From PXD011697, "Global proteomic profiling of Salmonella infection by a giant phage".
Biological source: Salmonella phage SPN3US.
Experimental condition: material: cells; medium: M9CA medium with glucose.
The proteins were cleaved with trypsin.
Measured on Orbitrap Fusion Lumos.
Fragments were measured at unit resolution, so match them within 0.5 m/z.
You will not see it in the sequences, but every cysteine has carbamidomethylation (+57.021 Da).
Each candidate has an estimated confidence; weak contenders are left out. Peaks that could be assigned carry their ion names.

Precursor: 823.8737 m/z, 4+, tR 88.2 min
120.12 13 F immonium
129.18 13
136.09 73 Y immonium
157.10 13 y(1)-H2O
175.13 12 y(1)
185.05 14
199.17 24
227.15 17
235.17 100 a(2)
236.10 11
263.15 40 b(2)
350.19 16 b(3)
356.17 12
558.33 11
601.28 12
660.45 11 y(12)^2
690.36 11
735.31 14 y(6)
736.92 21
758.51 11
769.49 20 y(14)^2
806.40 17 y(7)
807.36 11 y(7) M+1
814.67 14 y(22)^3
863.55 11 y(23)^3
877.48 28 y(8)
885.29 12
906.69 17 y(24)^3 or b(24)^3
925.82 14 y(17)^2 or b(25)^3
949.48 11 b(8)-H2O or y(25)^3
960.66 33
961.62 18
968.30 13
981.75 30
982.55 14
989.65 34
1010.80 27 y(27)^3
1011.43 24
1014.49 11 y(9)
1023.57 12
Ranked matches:
#1 YVSPEEFDEM[+15.9949]KAEALAM[+15.9949]GFTHAACGPFVR: very strong
Molecular formula: C145H214N36O46S3; Monoisotopic mass: 3291.4675 Da; Measured neutral mass: 3291.466 Da